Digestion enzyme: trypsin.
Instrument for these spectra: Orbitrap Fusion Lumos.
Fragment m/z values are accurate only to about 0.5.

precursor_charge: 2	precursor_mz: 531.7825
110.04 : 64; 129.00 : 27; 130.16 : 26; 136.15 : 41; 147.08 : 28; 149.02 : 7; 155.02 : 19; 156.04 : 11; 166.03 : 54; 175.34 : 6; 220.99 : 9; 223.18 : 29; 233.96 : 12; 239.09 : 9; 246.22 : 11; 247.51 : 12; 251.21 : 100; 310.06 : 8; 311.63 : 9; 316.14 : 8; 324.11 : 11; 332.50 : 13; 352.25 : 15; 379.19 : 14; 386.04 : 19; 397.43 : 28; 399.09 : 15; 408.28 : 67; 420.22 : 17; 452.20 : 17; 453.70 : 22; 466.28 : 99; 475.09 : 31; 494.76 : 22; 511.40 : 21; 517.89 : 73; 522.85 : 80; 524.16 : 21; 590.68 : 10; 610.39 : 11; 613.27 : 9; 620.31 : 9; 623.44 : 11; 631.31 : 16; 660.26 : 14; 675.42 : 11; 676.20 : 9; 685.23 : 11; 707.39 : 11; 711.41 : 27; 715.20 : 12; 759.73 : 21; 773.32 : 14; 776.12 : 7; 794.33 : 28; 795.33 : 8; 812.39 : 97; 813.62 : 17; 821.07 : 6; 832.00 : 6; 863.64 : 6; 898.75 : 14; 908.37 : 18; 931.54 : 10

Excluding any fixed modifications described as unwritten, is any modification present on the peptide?
No, there is none to report.

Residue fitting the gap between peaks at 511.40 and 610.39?
With a residue mass of 99.07, valine (V) matches the gap of 98.99.

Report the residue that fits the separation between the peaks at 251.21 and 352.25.
Observed 101.04, residue mass 101.05, matched to threonine (T).

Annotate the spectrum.
147.08 y1 +K; 310.06 y2 +Y; 397.43 y3 +S; 511.40 y4 +N; 610.39 y5 +V; 711.41 y6 +T; 812.39 y7 +T; 251.21 b2 +IH; 352.25 b3 +T; 379.19 y3-H2O; 931.54 y8-H2O; 223.18 a2; 324.11 a3; 522.85 precursor-H2O 2+; 110.04 Imm-H; 136.15 Imm-Y

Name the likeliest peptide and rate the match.
IHTTVNSYK
Chance of being right: 99%
Not ruled out: -

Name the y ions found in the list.
y1, y2, y3, y4, y5, y6 and y7.

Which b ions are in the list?
b2 and b3.

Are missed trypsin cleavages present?
None.